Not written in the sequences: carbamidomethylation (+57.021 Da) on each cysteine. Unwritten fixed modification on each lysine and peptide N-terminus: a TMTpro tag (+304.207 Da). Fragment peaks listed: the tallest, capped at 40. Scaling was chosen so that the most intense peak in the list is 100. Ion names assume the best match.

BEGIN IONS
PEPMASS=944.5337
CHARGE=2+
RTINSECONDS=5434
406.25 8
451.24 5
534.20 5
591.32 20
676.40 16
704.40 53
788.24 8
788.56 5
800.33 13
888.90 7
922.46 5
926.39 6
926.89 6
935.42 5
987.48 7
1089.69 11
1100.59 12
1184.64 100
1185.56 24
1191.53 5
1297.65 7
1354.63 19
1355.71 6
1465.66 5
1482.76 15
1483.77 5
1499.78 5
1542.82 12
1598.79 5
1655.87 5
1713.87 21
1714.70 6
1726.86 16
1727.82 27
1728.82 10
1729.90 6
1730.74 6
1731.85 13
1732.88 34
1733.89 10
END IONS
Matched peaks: 406.25 -> b1; 451.24 -> y8++; 534.20 -> b2; 591.32 -> b3; 676.40 -> a4; 704.40 -> b4; 788.24 -> y7; 935.42 -> precursor-H2O++; 987.48 -> b6; 1100.59 -> b7; 1184.64 -> y10; 1185.56 -> y10 isotope; 1354.63 -> y12; 1355.71 -> y12 isotope; 1465.66 -> y13-NH3; 1482.76 -> y13; 1483.77 -> y13 isotope; 1499.78 -> b11; 1598.79 -> b12; 1713.87 -> b13; 1714.70 -> b13 isotope
Proposed peptide: TQGLPWINTLAVDR 99%
Formula: C79[13C]7H139N21[15N]2O24
Theoretical neutral mass: 1887.0539 Da
Precursor mass error: -0.6 ppm
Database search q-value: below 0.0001
Protein match: Peptidase S45, penicillin amidase (KY5_0653c, A0A291Q1Q8)
Stretches of unproven order: P5-W6, N8-A11

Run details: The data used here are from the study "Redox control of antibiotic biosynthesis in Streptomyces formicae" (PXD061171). This sample is of Streptomyces formicae origin. Experimental condition: material: whole-cell biomass; medium: SFM agar; time: 5 days growth. The protease here was trypsin. Note that the data were acquired on Orbitrap Eclipse with CID fragmentation. Fragment m/z values are accurate only to about 0.5.